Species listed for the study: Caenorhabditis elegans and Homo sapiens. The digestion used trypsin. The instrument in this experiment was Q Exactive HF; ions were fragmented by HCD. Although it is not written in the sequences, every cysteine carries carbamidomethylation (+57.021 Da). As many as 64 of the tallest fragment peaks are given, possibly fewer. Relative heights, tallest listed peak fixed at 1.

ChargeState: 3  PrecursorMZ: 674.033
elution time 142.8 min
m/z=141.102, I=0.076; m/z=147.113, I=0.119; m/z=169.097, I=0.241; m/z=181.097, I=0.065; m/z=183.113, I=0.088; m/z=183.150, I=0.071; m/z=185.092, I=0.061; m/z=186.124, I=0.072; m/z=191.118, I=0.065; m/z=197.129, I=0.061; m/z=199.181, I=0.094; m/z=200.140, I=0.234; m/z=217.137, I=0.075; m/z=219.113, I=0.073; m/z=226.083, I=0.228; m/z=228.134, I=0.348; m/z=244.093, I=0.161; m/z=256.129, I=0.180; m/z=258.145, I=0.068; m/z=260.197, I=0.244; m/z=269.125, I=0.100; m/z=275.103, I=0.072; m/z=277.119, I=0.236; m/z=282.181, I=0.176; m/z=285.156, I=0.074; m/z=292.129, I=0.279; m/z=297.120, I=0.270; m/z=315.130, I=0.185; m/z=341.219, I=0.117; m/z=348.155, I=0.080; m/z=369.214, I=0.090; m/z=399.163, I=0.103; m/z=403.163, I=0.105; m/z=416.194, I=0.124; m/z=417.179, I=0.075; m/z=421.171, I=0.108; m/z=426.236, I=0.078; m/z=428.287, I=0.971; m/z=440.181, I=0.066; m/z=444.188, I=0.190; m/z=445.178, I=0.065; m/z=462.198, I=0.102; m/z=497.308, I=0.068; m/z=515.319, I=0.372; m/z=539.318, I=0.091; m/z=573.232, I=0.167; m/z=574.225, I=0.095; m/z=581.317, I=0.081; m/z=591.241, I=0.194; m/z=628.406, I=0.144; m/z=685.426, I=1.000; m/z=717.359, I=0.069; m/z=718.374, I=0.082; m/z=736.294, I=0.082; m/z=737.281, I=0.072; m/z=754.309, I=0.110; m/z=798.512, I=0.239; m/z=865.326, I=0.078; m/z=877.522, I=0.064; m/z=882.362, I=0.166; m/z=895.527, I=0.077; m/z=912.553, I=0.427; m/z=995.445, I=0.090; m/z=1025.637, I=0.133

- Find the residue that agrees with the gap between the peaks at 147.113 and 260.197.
  The gap equals 113.084 and corresponds to leucine or isoleucine (L/I), which has a residue mass of 113.084.

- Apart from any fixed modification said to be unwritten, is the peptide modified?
  The answer is no.

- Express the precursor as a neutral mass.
  Neutral mass = 3 × (m/z − 1.00728) = 2019.077 Da.

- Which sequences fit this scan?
  1) ENAFEYQIINIGLSPALK [0.99]

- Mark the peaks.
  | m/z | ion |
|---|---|
| 147.113 | y1 |
| 260.197 | y2 |
| 428.287 | y4 |
| 515.319 | y5 |
| 628.406 | y6 |
| 685.426 | y7 |
| 798.512 | y8 |
| 912.553 | y9 |
| 1025.637 | y10 |
| 244.093 | b2 |
| 315.130 | b3 |
| 462.198 | b4 |
| 591.241 | b5 |
| 754.309 | b6 |
| 882.362 | b7 |
| 995.445 | b8 |
| 497.308 | y5-18 |
| 895.527 | y9-17 |
| 226.083 | b2-18 |
| 297.120 | b3-18 |
| 444.188 | b4-18 |
| 573.232 | b5-18 |
| 736.294 | b6-18 |
| 737.281 | b6-17 |
| 141.102 | internal PA-28 |
| 169.097 | internal PA |
| 185.092 | internal SP |
| 191.118 | internal AF-28 |
| 200.140 | internal IN-28 |
| 219.113 | internal AF |
| 228.134 | internal IN |
| 256.129 | internal SPA |
| 258.145 | internal GLS |
| 277.119 | internal FE |
| 282.181 | internal PAL |
| 285.156 | internal NIG |
| 292.129 | internal YQ |
| 341.219 | internal IIN |
| 348.155 | internal AFE |
| 369.214 | internal LSPA |
| 403.163 | internal EYQ-18 |
| 421.171 | internal EYQ |
| 440.181 | internal FEY |